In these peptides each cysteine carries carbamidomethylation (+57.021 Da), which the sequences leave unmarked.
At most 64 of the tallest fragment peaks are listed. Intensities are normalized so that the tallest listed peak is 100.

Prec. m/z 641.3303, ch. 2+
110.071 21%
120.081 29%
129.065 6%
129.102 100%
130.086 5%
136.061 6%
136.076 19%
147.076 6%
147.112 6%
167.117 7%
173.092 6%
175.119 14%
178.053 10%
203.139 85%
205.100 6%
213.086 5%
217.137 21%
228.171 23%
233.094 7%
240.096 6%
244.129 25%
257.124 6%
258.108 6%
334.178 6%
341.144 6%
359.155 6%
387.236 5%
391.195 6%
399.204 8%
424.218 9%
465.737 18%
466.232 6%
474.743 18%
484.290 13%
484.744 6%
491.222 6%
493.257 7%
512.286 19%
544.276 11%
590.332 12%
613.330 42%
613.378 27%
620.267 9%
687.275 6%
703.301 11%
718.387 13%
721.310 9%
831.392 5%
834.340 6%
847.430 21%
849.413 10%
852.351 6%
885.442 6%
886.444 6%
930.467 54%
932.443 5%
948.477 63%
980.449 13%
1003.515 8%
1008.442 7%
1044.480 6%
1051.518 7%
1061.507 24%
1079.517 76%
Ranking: {"VKFSQQETMLA": 0.99}
Chemical formula: C56H92N14O18S; Monoisotopic mass: 1280.6435 Da; Intensity explained: 50%; Backbone bonds with an ion: 6 of 10; Residues whose order the peaks leave open: V1-K2, F3-Q5, L10-A11
Identified fragments: 203.139 -> y2; 334.178 -> y3; 228.171 -> b2; 590.332 -> b5; 718.387 -> b6; 847.430 -> b7; 424.218 -> b7^2; 948.477 -> b8; 474.743 -> b8^2; 1079.517 -> b9; 930.467 -> b8-18; 465.737 -> b8-18^2; 466.232 -> b8-17^2; 1061.507 -> b9-18; 1051.518 -> a9; 205.100 -> internal TM-28; 233.094 -> internal TM; 240.096 -> internal QE-18; 257.124 -> internal QQ; 258.108 -> internal QE; 341.144 -> internal QET-18; 359.155 -> internal QET; 491.222 -> internal FSQQ; 120.081 -> imm F

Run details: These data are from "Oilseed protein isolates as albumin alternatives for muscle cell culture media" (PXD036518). The sample: organism: Brassica napus; material: rapeseed protein isolate; extract: alkaline extraction, acid precipitation, soluble at pH 7.2, ultrafiltration 3 kDa. enzyme=trypsin. The instrument in this experiment was Orbitrap Exploris 480; ions were fragmented by HCD.